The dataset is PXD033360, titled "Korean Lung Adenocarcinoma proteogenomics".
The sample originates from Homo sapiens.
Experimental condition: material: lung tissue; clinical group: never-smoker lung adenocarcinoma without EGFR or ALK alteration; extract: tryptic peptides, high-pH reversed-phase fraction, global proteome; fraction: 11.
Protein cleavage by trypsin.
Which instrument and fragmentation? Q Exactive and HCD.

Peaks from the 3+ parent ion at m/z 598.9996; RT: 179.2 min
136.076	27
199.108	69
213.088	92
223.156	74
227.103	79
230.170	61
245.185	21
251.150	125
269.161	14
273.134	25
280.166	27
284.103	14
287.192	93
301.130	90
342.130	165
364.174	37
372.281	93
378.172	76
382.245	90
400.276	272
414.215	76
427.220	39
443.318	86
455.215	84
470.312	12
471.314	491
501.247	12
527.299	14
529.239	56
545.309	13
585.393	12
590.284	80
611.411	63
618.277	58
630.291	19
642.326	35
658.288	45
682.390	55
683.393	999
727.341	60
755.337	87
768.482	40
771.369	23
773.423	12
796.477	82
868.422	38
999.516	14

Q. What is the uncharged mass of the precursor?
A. Take the m/z, subtract 1.00728, multiply what remains by 3, and you get 1793.977 Da.

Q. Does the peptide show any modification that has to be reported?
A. Yes, the peptide carries a TMT 6/10/11-plex tag on the N-terminus.

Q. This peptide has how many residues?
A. Peptide length = 14 residues.

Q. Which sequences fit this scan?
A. (tmt)-GLAPDLPEDLYHLI, 99%

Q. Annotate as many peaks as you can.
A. 136.076 (immonium Y); 199.108 (int(PE-CO)); 213.088 (int(PD)); 223.156 (int(HL-CO)); 227.103 (int(PE)); 230.170 (intact tag); 245.185 (y2); 251.150 (int(HL)); 273.134 (int(YH-CO)); 287.192 (b1); 301.130 (int(YH)); 342.130 (int(PED)); 372.281 (a2); 382.245 (y3); 400.276 (b2); 414.215 (int(LYH)); 443.318 (a3); 455.215 (int(DLPE)); 471.314 (b3); 527.299 (y4-H2O); 529.239 (int(DLYH)); 545.309 (y4); 618.277 (int(PEDLY)); 683.393 (b5); 755.337 (int(PEDLYH)); 768.482 (a6); 773.423 (y6); 796.477 (b6); 999.516 (y8)

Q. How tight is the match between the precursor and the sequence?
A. The m/z calculates to 598.9995, so the error is +0.2 ppm.

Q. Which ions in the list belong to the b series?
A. b1, b2, b3, b5 and b6.

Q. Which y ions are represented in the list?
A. y2, y3, y4, y6 and y8.